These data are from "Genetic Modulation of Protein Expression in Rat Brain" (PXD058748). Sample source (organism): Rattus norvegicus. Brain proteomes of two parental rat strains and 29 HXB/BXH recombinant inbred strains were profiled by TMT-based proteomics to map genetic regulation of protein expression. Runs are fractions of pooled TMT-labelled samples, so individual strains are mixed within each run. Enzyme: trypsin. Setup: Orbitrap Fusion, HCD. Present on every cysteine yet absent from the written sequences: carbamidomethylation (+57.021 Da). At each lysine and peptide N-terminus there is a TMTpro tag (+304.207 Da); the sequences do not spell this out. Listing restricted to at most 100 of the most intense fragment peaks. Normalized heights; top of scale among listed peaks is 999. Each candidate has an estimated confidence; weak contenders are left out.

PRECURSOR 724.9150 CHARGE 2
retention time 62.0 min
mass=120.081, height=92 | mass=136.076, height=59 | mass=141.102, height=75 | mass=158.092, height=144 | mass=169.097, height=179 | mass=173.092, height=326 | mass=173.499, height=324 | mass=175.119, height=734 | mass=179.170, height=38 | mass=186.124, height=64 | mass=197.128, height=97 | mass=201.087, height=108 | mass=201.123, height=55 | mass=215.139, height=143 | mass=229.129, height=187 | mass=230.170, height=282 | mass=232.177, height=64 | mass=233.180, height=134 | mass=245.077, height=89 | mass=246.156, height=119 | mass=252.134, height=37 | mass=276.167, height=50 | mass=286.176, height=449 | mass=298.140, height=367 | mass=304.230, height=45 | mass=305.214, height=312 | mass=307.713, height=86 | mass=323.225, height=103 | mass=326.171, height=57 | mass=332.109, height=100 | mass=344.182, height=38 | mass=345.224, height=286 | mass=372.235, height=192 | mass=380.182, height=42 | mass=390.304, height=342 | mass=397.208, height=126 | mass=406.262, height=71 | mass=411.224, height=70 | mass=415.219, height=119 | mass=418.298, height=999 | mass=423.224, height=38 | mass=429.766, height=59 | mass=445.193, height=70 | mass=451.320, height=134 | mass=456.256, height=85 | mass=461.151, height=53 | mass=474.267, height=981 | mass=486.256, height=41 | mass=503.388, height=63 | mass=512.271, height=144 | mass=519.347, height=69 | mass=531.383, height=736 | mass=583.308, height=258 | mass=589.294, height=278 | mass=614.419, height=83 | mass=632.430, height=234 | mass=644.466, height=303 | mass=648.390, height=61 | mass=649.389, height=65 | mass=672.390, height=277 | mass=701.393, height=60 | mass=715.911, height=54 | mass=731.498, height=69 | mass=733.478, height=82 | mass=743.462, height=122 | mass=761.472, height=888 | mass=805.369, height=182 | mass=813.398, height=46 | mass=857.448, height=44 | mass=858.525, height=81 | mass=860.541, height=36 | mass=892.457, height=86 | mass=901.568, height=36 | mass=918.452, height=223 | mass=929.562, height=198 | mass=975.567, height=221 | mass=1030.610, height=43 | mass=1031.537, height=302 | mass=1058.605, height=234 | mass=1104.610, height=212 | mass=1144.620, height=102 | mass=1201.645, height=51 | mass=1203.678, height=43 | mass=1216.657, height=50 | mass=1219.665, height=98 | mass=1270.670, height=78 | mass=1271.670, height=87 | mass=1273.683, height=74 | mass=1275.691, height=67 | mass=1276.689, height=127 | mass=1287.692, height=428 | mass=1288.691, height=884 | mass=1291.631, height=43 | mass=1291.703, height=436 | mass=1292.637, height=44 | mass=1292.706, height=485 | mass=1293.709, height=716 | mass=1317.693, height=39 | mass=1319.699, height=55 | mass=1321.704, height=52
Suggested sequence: LLLSEDEVAR
Match confidence: 0.99
Modifications: only the fixed ones
Theoretical neutral mass: 1447.8207 Da
Precursor mass error: -3.6 ppm
Explained intensity: 39%
Backbone bonds with an ion: 9 of 9
Source protein: Phosphopantothenate--cysteine ligase (Ppcs, D4A6X7)
Protein positions: 278-287
Observed mass: 1447.815 Da
Residues the ladder does not order: none
Peak assignments:
mz,ion
418.298,b1
474.267,y4
531.383,b2
175.119,y1
390.304,a1
305.214,whole tag
644.466,b3
1031.537,y9
345.224,y3
589.294,y5
918.452,y8
975.567,b6
1104.610,b7
229.129,y2-17
805.369,y7
158.092,y1-17
246.156,y2
332.109,int SED
456.256,y4-18
445.193,int LSED
731.498,b4
503.388,a2
715.911,parent-18(2+)
461.151,int SEDE
1203.678,b8
860.541,b5